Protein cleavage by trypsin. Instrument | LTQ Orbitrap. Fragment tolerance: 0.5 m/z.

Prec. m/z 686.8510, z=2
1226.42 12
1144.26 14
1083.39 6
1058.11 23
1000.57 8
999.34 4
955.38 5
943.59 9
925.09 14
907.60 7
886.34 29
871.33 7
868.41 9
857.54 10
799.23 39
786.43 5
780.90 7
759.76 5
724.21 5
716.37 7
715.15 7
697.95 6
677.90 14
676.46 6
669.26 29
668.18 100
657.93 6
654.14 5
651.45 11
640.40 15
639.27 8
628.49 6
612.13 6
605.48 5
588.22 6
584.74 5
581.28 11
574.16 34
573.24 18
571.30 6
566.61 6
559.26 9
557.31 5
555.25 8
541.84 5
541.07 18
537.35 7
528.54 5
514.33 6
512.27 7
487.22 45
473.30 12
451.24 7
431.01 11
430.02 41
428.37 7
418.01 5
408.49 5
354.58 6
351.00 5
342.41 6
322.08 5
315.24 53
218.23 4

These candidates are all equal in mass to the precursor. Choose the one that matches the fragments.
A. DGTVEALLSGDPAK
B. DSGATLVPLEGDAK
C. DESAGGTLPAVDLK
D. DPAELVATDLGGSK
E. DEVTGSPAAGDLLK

Option A, DGTVEALLSGDPAK. The b and y ion matches total 13 for A, 3 for B, 2 for C, 2 for D and 3 for E.

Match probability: 0.99
Labelled peaks: y2 = 218.23; y3 = 315.24; y4 = 430.02; y5 = 487.22; y6 = 574.16; y9 = 871.33; y10 = 1000.57; b6 = 573.24; b8 = 799.23; b9 = 886.34; b10 = 943.59; b13 = 1226.42; b6-H2O = 555.25; b7-H2O = 668.18; b9-H2O = 868.41; p-H2O++ = 677.90; y4 isotope = 431.01; b7-H2O isotope = 669.26